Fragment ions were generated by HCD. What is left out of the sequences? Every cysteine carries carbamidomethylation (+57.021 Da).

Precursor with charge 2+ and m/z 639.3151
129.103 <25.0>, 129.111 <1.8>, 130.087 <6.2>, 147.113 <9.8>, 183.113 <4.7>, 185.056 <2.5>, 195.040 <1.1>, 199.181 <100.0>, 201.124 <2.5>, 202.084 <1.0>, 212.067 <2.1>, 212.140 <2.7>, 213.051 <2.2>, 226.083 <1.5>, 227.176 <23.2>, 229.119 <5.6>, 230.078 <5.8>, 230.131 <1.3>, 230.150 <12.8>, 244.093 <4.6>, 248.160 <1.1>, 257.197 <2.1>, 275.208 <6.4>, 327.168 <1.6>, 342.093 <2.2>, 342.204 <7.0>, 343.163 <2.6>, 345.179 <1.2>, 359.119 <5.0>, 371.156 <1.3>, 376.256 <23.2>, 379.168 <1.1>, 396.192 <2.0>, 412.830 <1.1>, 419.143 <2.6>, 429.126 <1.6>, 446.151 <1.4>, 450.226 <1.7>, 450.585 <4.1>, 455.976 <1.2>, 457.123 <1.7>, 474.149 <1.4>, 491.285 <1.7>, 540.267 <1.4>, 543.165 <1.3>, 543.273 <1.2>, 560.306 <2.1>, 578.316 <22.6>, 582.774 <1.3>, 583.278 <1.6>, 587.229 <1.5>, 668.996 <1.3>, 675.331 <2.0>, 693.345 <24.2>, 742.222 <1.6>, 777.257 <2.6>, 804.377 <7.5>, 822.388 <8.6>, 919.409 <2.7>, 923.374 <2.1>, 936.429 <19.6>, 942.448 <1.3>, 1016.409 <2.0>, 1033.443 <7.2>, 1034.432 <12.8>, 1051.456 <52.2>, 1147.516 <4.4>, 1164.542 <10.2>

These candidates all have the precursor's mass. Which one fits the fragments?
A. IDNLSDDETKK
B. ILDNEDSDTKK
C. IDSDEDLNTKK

B, that is, ILDNEDSDTKK. Matches (b and y ions) = 9 for A, 13 for B and 6 for C.

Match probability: 99%
What each peak is: 147.113 y_1, 275.208 y_2, 376.256 y_3, 491.285 y_4, 578.316 y_5, 693.345 y_6, 822.388 y_7, 936.429 y_8, 1051.456 y_9, 1164.542 y_10, 582.774 y_10 2+, 227.176 b_2, 342.204 b_3, 129.103 y_1-H2O, 130.087 y_1-NH3, 257.197 y_2-H2O, 560.306 y_5-H2O, 675.331 y_6-H2O, 804.377 y_7-H2O, 919.409 y_8-NH3, 1033.443 y_9-H2O, 1034.432 y_9-NH3, 1147.516 y_10-NH3, 199.181 a_2, 201.124 internal LD-CO, 202.084 internal DN-CO, 212.140 internal TK-H2O, 226.083 internal NE-H2O, 229.119 internal LD, 230.078 internal DN, 230.150 internal TK, 244.093 internal NE, 327.168 internal DTK-H2O, 343.163 internal LDN, 345.179 internal DTK, 359.119 internal DNE, 419.143 internal DSDT, 446.151 internal NEDS, 474.149 internal DNED, 583.278 y_10 2+ M+1